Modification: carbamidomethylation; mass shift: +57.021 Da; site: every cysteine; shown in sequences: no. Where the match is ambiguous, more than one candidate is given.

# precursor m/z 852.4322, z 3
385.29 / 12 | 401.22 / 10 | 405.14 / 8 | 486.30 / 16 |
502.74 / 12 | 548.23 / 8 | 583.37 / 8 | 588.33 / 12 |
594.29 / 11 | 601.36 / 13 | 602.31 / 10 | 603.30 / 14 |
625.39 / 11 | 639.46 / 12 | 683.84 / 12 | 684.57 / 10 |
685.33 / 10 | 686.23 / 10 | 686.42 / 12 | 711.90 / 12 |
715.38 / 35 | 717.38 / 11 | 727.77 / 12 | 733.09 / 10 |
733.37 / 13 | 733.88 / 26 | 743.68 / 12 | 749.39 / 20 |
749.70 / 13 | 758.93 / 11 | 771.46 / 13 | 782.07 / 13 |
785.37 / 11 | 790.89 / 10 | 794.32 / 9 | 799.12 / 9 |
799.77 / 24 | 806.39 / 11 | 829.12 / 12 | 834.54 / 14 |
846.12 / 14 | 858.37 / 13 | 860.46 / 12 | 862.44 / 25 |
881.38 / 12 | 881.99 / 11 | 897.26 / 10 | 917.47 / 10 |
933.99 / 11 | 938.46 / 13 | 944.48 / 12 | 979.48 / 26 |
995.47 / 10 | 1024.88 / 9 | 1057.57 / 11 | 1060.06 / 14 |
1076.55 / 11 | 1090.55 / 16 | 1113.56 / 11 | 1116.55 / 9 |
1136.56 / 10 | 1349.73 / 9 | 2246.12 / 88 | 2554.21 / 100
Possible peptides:
* LLREEGFVSDGYVDIFDGGPTLR: probable
Modified residues: none | Molecular formula: C115H175N29O37 | Calculated mass: 2554.2704 Da | Bonds covered: 8 of 22 | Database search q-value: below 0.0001 | Species: Caulobacter vibrioides | Order taken from the database: L1-V8, S9-G11, D17-G19, P20-R23
Peak labels:
  486.30 y4
  602.31 b11^2
  683.84 b12^2
  715.38 y7
  733.37 b13^2
  790.89 b14^2
  806.39 y15^2
  862.44 y8
  1090.55 y10

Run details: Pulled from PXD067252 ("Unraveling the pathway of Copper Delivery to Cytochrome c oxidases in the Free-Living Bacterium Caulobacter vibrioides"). Sampled organism(s): Caulobacter vibrioides NA1000. Sample conditions: strain: NA1000; material: whole cells. For digestion, trypsin was used. MS/MS acquired on timsTOF Pro.